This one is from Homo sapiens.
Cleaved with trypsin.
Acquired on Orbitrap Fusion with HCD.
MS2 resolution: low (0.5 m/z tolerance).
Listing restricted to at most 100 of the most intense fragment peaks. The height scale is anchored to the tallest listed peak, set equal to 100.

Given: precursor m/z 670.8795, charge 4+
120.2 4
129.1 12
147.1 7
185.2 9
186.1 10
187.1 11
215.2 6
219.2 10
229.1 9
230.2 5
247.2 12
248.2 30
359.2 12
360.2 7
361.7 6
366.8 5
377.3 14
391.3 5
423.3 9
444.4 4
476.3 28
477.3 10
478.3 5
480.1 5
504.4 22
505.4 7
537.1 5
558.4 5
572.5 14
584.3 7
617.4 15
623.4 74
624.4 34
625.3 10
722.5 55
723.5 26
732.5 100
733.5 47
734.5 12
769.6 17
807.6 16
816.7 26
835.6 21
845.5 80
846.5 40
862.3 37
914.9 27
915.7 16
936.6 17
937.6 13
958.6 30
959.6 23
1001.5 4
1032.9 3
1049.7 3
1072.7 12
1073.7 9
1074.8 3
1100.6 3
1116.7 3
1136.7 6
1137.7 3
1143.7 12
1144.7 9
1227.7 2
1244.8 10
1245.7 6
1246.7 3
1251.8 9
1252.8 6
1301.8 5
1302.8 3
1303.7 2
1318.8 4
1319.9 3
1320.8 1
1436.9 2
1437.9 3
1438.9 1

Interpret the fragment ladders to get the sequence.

The neutral mass is 2679.489 Da for the 4+ precursor at m/z 670.8795.

Start at 19.018 (water plus a proton) and follow the y series from the C-terminus:
y1 147.1: +128.1 = K/Q
y2 248.2: +101.1 = T
y3 377.3: +129.1 = E
y4 476.3: +99.0 = V
y5 623.4: +147.1 = F
y6 722.5: +99.1 = V
y7 835.6: +113.1 = L/I
y8 936.6: +101.0 = T
y9 1049.7: +113.1 = L/I
y10 1136.7: +87.0 = S
y11 1251.8: +115.1 = D
y13 1436.9: +185.1 = possibly A + N, or G + K/Q
Gap between the last y ion and the whole peptide (MH+): 1243.6 = a gap of unknown composition

The b series goes from the N-terminus, and its starting value is a proton (1.007):
b 391.3: +390.3 = a gap of unknown composition
b 504.4: +113.1 = L/I
b 617.4: +113.0 = L/I
b 732.5: +115.1 = D
b 845.5: +113.0 = L/I
b 958.6: +113.1 = L/I
b 1072.7: +114.1 = N
b 1143.7: +71.0 = A
b 1244.8: +101.1 = T
b 1301.8: +57.0 = G

Joining the ladders at b 1301.8 and y 1251.8: 127.9 = K/Q

So far the sequence reads {390.3}LLDLLNATG(K/Q)DSLTLVFVET(K/Q), with masses in place of the unread parts. Mass does not tell L from I, so L stands for either.

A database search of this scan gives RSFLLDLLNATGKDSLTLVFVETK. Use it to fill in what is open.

- RSF: calculated 390.202, observed 390.3
Whole peptide: calculated 2679.485 Da, measured 2679.489.

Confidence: 0.99
Peak assignments: 147.1: y1 | 248.2: y2 | 377.3: y3 | 476.3: y4 | 623.4: y5 | 722.5: y6 | 361.7: y6²⁺ | 835.6: y7 | 936.6: y8 | 1049.7: y9 | 1136.7: y10 | 1251.8: y11 | 1436.9: y13 | 769.6: y14²⁺ | 862.3: y16²⁺ | 1032.9: y19²⁺ | 391.3: b3 | 504.4: b4 | 617.4: b5 | 732.5: b6 | 366.8: b6²⁺ | 845.5: b7 | 423.3: b7²⁺ | 958.6: b8 | 1072.7: b9 | 1143.7: b10 | 572.5: b10²⁺ | 1244.8: b11 | 1301.8: b12 | 816.7: b15²⁺ | 359.2: y3-H2O | 1227.7: b11-NH3 | 129.1: y1-H2O or a1 | 120.2: imm(F) | 477.3: y4 iso1 | 505.4: b4 iso1 | 624.4: y5 iso1 | 723.5: y6 iso1 | 733.5: b6 iso1 | 846.5: b7 iso1 | 937.6: y8 iso1 | 959.6: b8 iso1 | 1073.7: b9 iso1 | 1137.7: y10 iso1 | 1144.7: b10 iso1 | 1245.7: b11 iso1 | 1252.8: y11 iso1 | 1302.8: b12 iso1